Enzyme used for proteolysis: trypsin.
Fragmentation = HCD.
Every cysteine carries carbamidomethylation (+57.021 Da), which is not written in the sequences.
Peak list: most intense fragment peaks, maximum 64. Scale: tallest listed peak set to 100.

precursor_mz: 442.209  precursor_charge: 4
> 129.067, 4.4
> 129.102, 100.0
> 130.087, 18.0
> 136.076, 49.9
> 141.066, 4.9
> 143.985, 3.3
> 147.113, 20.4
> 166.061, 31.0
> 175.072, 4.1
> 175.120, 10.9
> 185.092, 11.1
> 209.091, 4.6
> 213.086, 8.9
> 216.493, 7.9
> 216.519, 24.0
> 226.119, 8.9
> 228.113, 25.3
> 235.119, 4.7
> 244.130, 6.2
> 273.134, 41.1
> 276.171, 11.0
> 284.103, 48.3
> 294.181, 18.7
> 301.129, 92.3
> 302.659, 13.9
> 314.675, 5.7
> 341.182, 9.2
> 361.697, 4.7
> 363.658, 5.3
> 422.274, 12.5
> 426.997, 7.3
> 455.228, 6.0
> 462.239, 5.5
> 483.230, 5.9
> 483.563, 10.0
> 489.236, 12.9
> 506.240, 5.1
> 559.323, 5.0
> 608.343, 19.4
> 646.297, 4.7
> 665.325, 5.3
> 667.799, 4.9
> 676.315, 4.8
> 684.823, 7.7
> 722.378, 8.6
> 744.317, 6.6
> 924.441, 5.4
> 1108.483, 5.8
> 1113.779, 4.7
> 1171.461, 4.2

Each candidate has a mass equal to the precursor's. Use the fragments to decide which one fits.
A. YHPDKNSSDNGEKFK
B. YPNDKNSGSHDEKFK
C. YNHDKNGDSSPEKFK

YHPDKNSSDNGEKFK, labeled A. In terms of matched b and y ions, the counts are 11 for A, 3 for B and 4 for C.

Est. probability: 99%
Peak labels: 147.11 y1, 294.18 y2, 422.27 y3, 608.34 y5, 722.38 y6, 361.70 y6++, 924.44 y8, 506.24 y9++, 684.82 y12++, 489.24 y13+++, 301.13 b2, 129.10 y1-H2O, 130.09 y1-NH3, 276.17 y2-H2O, 1108.48 y10-NH3, 676.32 y12-NH3++, 273.13 a2, 175.07 internal SS, 185.09 internal PD-CO, 213.09 internal PD, 235.12 internal HP, 244.13 internal DK, 341.18 internal PDK, 455.23 internal PDKN, 136.08 Imm-Y